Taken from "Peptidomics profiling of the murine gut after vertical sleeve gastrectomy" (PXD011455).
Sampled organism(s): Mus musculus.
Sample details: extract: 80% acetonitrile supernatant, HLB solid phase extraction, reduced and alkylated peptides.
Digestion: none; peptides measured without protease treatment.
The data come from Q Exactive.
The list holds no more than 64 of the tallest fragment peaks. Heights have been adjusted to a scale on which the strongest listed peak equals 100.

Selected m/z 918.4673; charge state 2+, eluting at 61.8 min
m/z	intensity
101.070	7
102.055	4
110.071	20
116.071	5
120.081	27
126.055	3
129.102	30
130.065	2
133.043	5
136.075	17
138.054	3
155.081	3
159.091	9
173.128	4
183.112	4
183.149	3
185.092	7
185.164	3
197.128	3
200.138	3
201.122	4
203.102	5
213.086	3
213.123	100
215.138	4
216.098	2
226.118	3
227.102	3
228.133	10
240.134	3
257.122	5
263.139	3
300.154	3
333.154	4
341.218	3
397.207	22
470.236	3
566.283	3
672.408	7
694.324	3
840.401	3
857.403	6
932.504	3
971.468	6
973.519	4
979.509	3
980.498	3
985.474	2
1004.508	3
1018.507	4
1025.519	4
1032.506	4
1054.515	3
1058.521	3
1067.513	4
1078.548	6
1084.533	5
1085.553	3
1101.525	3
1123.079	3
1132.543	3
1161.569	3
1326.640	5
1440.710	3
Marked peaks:
101.070 Imm-Q
102.055 Imm-E
116.071 y(1)+
213.123 y(2)+
300.154 y(3)+
341.218 internal LNL
397.207 y(4)+
470.236 internal QNLN
840.401 b(7)-NH3+
857.403 b(7)+
971.468 b(8)+
979.509 y(9)+
1067.513 b(9)-NH3+
1084.533 b(9)+
1326.640 b(11)+
Matches:
1. LMEQQNLNLNQIPSPP - firm, 99%
Formula: C79H130N22O26S | Precursor error: -2.6 ppm | Explained intensity: 41% | Bond coverage: 8 of 15 | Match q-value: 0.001 | From protein: Mucin-like protein 3 (Mucl3, Q3TNW5) | Location: 485-500 | Organism: Mus musculus